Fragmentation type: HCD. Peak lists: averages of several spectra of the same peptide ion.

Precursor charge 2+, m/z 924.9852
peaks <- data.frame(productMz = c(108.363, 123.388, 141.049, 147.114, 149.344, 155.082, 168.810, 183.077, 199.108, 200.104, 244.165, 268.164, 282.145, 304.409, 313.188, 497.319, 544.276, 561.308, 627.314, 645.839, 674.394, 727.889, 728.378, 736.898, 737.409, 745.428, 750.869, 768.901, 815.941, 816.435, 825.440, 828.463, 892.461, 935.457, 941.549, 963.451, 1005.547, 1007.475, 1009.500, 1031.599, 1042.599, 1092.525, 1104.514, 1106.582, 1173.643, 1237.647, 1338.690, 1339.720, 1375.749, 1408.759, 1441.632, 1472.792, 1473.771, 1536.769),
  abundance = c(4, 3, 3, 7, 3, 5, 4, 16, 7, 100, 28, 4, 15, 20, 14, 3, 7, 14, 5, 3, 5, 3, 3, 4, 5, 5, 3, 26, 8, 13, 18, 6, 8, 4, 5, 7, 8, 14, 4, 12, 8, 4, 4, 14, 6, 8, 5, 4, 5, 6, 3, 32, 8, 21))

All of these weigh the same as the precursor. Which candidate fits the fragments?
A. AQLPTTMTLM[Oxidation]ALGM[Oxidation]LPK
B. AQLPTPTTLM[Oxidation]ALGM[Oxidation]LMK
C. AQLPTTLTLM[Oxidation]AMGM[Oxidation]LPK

A, which is AQLPTTMTLM[Oxidation]ALGM[Oxidation]LPK.

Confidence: firm
Peak assignments: 147.114 y1; 183.077 b2-NH3; 199.108 internal PT; 200.104 b2; 244.165 y2; 313.188 b3; 544.276 y5-NH3; 561.308 y5; 674.394 y6; 736.898 y14-CH4SO²⁺; 737.409 y14-CH4SO²⁺+i; 745.428 y7; 768.901 y14²⁺; 816.435 y15-H2O²⁺; 825.440 y15²⁺; 828.463 y8-CH4SO; 892.461 y8; 941.549 y9-CH4SO; 1005.547 y9; 1042.599 y10-CH4SO; 1106.582 y10; 1173.643 y11-CH4SO; 1237.647 y11; 1338.690 y12; 1375.749 y13-CH4SO; 1472.792 y14-CH4SO; 1473.771 y14-CH4SO+i; 1536.769 y14